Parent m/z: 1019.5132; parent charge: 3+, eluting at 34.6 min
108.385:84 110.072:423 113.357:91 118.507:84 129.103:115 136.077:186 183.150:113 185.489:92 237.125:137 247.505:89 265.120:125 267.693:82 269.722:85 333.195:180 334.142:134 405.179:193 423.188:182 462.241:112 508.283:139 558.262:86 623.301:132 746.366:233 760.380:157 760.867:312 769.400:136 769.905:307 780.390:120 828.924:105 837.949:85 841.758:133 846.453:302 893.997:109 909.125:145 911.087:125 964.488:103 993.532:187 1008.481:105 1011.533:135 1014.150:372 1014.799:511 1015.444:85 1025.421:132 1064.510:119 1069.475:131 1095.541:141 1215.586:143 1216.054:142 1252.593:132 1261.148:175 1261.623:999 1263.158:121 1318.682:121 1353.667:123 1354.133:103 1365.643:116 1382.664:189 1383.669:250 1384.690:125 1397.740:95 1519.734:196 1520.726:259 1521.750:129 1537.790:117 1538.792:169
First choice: YTSALPNQGDLSLHPIGTGPFMFKEWK and a sodium ion in place of a proton (+21.982 Da), position not fixed by the fragments (40%)
Neutral mass: 3055.518 Da
Fragment assignments: 333.195 is y2; 462.241 is y3; 1537.790 is y13; 769.400 is y13 2+; 1261.148 is y22 2+; 265.120 is b2; 423.188 is b4; 1069.475 is b10; 1382.664 is b13; 1519.734 is b14; 129.103 is y1-H2O; 1095.541 is y8-NH3; 760.380 is y13-H2O 2+; 828.924 is y14-H2O 2+; 1252.593 is y22-NH3 2+; 334.142 is b3-H2O; 405.179 is b4-H2O; 1365.643 is b13-NH3; 1353.667 is b25-H2O 2+; 1354.133 is b25-NH3 2+; 237.125 is a2; 110.072 is imm. H; 136.077 is imm. Y; 1383.669 is b13 isotope; 1520.726 is b14 isotope; 1538.792 is y13 isotope

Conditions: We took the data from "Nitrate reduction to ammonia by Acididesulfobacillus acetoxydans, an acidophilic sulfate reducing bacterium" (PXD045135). Sampled organism(s): Acididesulfobacillus acetoxydans. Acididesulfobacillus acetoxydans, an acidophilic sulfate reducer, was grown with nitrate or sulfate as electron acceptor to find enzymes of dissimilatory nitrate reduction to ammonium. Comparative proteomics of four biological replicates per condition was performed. Cells sonicated, proteins reduced, alkylated, captured by protein aggregation capture, trypsin digested, C8 cleanup; nanoLC EASY-nLC1000 C18 50 min gradient, Orbitrap Exploris 480 DDA, MaxQuant LFQ. Sample details: strain: DSM 29876; material: cells; medium: anoxic basal medium with glycerol and yeast extract; time: mid-exponential phase; treatment: nitrate as electron acceptor (20 mM nitrate). Protease for the digest: trypsin. Instrument: Orbitrap Exploris 480; fragmentation: HCD.